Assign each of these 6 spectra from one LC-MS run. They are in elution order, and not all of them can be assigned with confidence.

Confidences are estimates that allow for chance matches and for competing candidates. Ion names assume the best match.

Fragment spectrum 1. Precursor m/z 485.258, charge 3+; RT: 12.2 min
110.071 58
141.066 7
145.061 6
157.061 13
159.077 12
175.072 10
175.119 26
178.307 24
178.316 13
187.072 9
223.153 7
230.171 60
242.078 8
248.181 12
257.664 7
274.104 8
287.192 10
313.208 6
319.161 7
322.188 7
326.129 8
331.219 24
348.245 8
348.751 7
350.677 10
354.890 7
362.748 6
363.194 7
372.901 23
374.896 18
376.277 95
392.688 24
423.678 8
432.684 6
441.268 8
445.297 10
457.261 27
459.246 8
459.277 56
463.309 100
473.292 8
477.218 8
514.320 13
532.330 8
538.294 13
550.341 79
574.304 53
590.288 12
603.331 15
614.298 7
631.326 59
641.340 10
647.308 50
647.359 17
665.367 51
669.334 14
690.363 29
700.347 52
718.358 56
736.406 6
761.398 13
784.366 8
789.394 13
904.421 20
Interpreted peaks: 376.277 (y1), 463.309 (y2), 550.341 (y3), 665.367 (y4), 736.406 (y5), 331.219 (b1), 459.277 (b2), 574.304 (b3), 631.326 (b4), 718.358 (b5), 789.394 (b6), 904.421 (b7), 445.297 (y2-18), 223.153 (y2-18^2), 532.330 (y3-18), 647.359 (y4-18), 441.268 (b2-18), 614.298 (b4-17), 700.347 (b5-18), 603.331 (a4), 690.363 (a5), 761.398 (a6), 141.066 (internal SA-18), 145.061 (internal GS), 157.061 (internal SS-18), 159.077 (internal SA), 175.072 (internal SS), 187.072 (internal AD), 274.104 (internal SAD), 230.171 (tag ion)
First choice: [TMT6plex]-TQN[Deamidated]GSADSSK[TMT6plex] (confidence 99%)
Chemical formula: C53[13C]8H102N14[15N]2O24; Monoisotopic mass: 1452.7462 Da; Observed mass: 1452.752 Da

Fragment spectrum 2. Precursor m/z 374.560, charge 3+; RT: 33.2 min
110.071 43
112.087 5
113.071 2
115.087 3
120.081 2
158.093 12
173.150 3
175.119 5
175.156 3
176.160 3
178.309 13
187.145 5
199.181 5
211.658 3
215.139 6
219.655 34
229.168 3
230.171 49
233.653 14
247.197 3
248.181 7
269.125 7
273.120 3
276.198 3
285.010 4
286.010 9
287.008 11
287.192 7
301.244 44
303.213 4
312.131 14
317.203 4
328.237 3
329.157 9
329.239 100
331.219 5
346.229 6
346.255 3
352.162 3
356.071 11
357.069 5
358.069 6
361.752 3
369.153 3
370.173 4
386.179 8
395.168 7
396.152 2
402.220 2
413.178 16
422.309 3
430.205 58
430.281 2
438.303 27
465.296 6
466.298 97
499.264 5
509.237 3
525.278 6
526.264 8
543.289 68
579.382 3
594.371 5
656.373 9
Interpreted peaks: 175.119 (y1), 329.157 (y3), 430.205 (y4), 543.289 (y5), 656.373 (y6), 329.239 (b1), 466.298 (b2), 233.653 (b2^2), 579.382 (b3), 158.093 (y1-17), 312.131 (y3-17), 413.178 (y4-17), 525.278 (y5-18), 526.264 (y5-17), 301.244 (a1), 438.303 (a2), 187.145 (internal LT-28), 215.139 (internal LT), 110.071 (immonium H), 112.087 (immonium R-17), 230.171 (tag ion)
First choice: [TMT6plex]-VHILTD[Dehydrated]GR (confidence 85%)
Chemical formula: C47[13C]4H85N14[15N]O13; Monoisotopic mass: 1120.6556 Da; Observed mass: 1120.658 Da

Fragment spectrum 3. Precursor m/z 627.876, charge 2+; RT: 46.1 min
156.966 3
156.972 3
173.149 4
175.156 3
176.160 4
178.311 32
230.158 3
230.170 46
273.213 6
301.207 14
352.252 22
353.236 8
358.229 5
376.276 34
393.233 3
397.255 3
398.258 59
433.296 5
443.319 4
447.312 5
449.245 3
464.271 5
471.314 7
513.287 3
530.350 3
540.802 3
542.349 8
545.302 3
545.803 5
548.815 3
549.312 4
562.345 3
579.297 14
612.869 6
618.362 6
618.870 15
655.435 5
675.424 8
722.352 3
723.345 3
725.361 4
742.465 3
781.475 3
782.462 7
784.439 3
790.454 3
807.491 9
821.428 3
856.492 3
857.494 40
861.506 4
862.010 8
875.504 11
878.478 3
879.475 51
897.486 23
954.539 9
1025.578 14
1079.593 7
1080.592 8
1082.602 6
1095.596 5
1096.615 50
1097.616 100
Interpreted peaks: 376.276 (y1), 513.287 (y2), 784.439 (y5), 954.539 (y7), 301.207 (b1), 358.229 (b2), 471.314 (b3), 542.349 (b4), 655.435 (b5), 742.465 (b6), 879.475 (b7), 273.213 (a1), 443.319 (a3), 618.870 (precursor-18^2), 230.170 (tag ion)
First choice: [TMT6plex]-AGIALSDK[TMT6plex] and a sodium ion in place of a proton (+21.982 Da), position not fixed by the fragments (confidence 90%)
Observed mass: 1253.737 Da

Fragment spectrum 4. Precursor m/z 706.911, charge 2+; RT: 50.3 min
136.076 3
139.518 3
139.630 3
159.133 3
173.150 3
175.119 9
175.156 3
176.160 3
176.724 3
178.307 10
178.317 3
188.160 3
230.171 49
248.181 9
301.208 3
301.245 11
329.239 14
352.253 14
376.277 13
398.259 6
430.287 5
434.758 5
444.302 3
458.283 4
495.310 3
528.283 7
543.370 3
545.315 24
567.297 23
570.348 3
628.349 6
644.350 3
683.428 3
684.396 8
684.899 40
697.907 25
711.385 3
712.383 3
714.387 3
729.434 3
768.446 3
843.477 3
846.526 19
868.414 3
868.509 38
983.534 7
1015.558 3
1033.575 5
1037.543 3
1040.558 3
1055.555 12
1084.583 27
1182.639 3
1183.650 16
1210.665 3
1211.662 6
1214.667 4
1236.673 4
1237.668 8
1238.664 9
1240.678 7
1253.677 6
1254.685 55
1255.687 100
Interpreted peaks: -
First choice: no reliable match
Observed mass: 1411.807 Da

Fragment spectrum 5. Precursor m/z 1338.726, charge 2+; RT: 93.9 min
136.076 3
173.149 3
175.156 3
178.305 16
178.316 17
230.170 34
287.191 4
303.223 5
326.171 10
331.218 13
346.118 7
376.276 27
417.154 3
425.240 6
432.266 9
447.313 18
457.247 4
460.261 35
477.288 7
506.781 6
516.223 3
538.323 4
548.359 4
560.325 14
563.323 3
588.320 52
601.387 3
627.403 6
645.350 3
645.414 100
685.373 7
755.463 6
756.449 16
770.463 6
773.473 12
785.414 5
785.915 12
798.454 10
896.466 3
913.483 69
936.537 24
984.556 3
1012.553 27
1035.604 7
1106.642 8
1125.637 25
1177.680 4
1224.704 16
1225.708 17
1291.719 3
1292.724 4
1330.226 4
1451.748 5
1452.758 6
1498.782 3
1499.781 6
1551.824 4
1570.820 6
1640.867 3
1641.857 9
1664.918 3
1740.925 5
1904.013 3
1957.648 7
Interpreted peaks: 376.276 (y1), 447.313 (y2), 548.359 (y3), 645.414 (y4), 773.473 (y5), 936.537 (y6), 1035.604 (y7), 1106.642 (y8), 1177.680 (y9), 331.218 (b1), 460.261 (b2), 588.320 (b3), 685.373 (b4), 798.454 (b5), 913.483 (b6), 1012.553 (b7), 1125.637 (b8), 1224.704 (b9), 627.403 (y4-18), 755.463 (y5-18), 756.449 (y5-17), 896.466 (b6-17), 303.223 (a1), 432.266 (a2), 560.325 (a3), 770.463 (a5), 984.556 (a7), 326.171 (internal PLD), 425.240 (internal PLDV), 538.323 (internal PLDVL), 136.076 (immonium Y), 230.170 (tag ion), 1225.708 (b9+i)
First choice: [TMT6plex]-TEQPLDVLVC[Carbamidomethyl]N[Deamidated]AAVYQPTAK[TMT6plex] (confidence 80%); or [TMT6plex]-TEQPLDVLVC[Carbamidomethyl]NAAVYQPTAK[TMT6plex] via the M+1 peak (confidence 15%)
Deamidation and a 13C precursor both add about 1 Da.
Observed mass: 2675.437 Da

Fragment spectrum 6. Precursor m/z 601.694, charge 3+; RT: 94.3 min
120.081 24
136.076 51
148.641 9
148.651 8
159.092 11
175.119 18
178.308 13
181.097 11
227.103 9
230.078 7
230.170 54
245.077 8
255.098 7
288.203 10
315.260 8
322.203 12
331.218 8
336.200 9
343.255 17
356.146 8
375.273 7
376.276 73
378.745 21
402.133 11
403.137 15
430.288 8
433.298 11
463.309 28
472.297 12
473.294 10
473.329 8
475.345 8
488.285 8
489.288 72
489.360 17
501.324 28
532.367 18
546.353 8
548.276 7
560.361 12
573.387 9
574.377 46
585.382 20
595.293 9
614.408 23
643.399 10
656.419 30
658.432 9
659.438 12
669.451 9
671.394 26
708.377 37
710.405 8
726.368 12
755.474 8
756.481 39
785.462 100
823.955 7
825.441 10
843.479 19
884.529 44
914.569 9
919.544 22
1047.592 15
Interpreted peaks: 376.276 (y1), 463.309 (y2), 560.361 (y3), 643.399 (y4), 322.203 (y4^2), 756.481 (y5), 378.745 (y5^2), 919.544 (y6), 343.255 (b1), 472.297 (b2), 585.382 (b3), 656.419 (b4), 785.462 (b5), 884.529 (b6), 1047.592 (b7), 315.260 (a1), 181.097 (internal T[Dehydrated]P), 136.076 (immonium Y), 230.170 (tag ion)
First choice: [TMT6plex]-LELAEVYLT[Dehydrated]PSK[TMT6plex] (confidence 90%)
Chemical formula: C79[13C]8H141N15[15N]2O23; Monoisotopic mass: 1802.0595 Da; Source protein: Proteasome subunit alpha type-4-A (PAC1, O81148); Species: Arabidopsis thaliana; Observed mass: 1802.060 Da

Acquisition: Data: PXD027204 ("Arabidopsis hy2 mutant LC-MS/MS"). Sample: Arabidopsis thaliana. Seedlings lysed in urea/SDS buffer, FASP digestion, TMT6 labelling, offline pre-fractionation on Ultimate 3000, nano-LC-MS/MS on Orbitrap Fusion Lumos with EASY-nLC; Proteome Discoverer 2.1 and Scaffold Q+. Recorded for this sample: strain: Col-4; material: seedlings; genotype: wild type; medium: half-strength Murashige and Skoog, 1% sucrose, agar; fraction: 5. The protease here was trypsin. The instrument was Orbitrap Fusion Lumos, and the fragmentation method was HCD.